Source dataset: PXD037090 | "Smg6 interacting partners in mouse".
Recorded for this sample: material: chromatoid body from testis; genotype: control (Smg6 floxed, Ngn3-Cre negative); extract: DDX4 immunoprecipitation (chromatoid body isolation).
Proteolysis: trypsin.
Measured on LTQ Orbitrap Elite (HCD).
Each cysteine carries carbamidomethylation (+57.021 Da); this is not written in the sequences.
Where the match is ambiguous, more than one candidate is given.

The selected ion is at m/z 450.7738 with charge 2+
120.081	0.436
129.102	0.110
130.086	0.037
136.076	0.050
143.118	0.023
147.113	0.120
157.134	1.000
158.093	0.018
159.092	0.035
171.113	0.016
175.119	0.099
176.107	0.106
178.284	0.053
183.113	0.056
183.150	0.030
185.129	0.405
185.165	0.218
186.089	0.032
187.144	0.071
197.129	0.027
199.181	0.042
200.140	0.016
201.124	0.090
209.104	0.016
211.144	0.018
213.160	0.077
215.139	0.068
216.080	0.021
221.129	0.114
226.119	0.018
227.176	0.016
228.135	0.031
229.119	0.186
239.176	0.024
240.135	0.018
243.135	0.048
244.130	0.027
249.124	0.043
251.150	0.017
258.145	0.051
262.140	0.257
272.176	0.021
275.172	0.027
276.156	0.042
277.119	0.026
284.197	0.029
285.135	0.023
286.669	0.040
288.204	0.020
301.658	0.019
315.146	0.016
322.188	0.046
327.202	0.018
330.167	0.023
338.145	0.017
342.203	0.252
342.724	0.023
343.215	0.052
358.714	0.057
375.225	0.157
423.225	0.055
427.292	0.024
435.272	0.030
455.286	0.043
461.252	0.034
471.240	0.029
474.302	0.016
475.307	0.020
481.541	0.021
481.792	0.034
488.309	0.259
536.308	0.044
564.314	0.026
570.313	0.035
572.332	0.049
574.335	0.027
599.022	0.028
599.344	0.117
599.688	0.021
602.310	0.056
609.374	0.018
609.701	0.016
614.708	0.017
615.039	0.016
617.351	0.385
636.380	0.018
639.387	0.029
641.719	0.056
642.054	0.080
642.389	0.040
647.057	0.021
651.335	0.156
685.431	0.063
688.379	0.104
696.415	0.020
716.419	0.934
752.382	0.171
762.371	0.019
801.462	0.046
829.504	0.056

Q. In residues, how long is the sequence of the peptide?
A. 8 residues in total.

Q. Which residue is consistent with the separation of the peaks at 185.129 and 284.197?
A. The distance between the peaks is 99.068, which fits the residue mass of valine (V), 99.068.

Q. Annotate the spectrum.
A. 129.10 is y1-H2O, 130.09 is y1-NH3, 147.11 is y1, 157.13 is a2, 185.13 is b2, 185.17 is LV-CO internal, 199.18 is LI-CO internal, 201.12 is VE-CO internal, 213.16 is LV internal, 215.14 is EL-CO internal, 227.18 is LI internal, 229.12 is VE internal, 243.14 is EL internal, 244.13 is y2-H2O, 262.14 is y2, 284.20 is b3, 342.20 is LVE internal, 358.71 is y6++, 375.23 is y3, 455.29 is LVEL internal, 488.31 is y4, 599.34 is y5-H2O, 617.35 is y5, 716.42 is y6, 829.50 is y7

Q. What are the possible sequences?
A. ALVELIDK - confident, 99%

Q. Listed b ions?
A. b2 and b3.

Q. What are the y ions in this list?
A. y1, y2, y3, y4, y5, y6 and y7.